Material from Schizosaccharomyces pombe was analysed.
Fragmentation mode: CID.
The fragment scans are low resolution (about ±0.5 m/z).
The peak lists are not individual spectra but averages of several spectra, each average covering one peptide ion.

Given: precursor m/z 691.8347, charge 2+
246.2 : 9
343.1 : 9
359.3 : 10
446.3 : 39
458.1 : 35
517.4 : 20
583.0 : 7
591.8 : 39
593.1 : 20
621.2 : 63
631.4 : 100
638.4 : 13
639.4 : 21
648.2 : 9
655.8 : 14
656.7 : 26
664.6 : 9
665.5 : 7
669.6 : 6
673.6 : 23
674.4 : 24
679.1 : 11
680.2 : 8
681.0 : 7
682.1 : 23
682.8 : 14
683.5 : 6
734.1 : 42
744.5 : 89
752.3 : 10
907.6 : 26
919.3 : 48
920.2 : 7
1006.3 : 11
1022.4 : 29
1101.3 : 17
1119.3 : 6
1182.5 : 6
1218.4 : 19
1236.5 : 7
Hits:
1. EAC(cam)DYINASIVK: 0.99
Mods: carbamidomethylation on C3
Theoretical neutral mass: 1381.6548 Da
Share of listed intensity explained: 63%
Protein match: Tyrosine-protein phosphatase 3 (pyp3, P32587)
Location: 74-85
Species: Schizosaccharomyces pombe
Order not fixed by the main ion series: E1-A2, C3-D4
Peak labels: 246.2 -> y2, 359.3 -> y3, 446.3 -> y4, 517.4 -> y5, 631.4 -> y6, 744.5 -> y7, 907.6 -> y8, 1182.5 -> y10, 591.8 -> y10(2+), 639.4 -> b5, 752.3 -> b6, 1236.5 -> b11, 583.0 -> y10-H2O(2+), 343.1 -> b3-H2O, 458.1 -> b4-H2O, 621.2 -> b5-H2O, 919.3 -> b8-H2O, 682.8 -> precursor-H2O(2+), 920.2 -> b8-H2O+i